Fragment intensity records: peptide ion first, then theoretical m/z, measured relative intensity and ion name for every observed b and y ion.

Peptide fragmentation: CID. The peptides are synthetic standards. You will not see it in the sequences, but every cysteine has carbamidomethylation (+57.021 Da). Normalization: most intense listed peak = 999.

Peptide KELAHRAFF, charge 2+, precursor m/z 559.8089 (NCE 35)
166.086;30 <y1>|258.145;70 <b2>|313.155;60 <y2>|339.180;20 <y5^2+>|368.217;30 <b6^2+>|371.229;60 <b3>|374.698;20 <y6^2+>|403.735;100 <b7^2+>|431.240;70 <y7^2+>|442.266;90 <b4>
477.269;999 <b8^2+>|495.761;300 <y8^2+>|540.293;190 <y4>|579.325;60 <b5>|677.352;350 <y5>|735.426;40 <b6>|748.389;320 <y6>|806.463;70 <b7>|861.473;480 <y7>|953.532;20 <b8>
990.516;270 <y8>

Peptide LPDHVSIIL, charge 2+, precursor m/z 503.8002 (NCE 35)
245.186;210 <y2>|358.270;10 <y3>|381.711;190 <b7^2+>|438.253;999 <b8^2+>|445.302;30 <y4>|447.258;60 <y8^2+>|463.230;20 <b4>|562.298;80 <b5>|649.330;50 <b6>|762.414;739 <b7>
875.499;629 <b8>|893.509;20 <y8>

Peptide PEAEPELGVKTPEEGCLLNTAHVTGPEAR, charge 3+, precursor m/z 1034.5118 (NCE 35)
298.140;15 <b3>|427.182;108 <b4>|433.728;15 <y8^2+>|472.251;31 <y4>|529.273;108 <y5>|576.301;15 <b11^2+>|624.827;31 <b12^2+>|630.321;307 <y6>|633.333;31 <y12^2+>|653.278;46 <b6>
689.348;46 <b13^2+>|729.389;184 <y7>|766.362;77 <b7>|798.402;77 <y15^2+>|823.383;31 <b8>|862.923;46 <y16^2+>|866.448;307 <y8>|918.938;15 <b17^2+>|922.452;92 <b9>|927.444;31 <y17^2+>
937.485;154 <y9>|975.971;292 <y18^2+>|1038.533;15 <y10>|1050.547;31 <b10>|1083.025;46 <b20^2+>|1090.542;999 <y20^2+>|1118.544;31 <b21^2+>|1140.076;230 <y21^2+>|1151.594;77 <b11>|1152.576;246 <y11>
1168.587;338 <y22^2+>|1187.073;77 <b22^2+>|1225.129;154 <y23^2+>|1236.607;261 <b23^2+>|1265.660;123 <y12>|1287.131;92 <b24^2+>|1289.650;31 <y24^2+>|1315.642;61 <b25^2+>|1338.177;860 <y25^2+>|1377.690;31 <b13>
1378.744;46 <y13>|1402.698;61 <y26^2+>|1428.690;169 <b27^2+>|1438.216;77 <y27^2+>|1464.208;61 <b28^2+>|1506.732;31 <b14>|1595.796;31 <y15>|1950.934;31 <y18>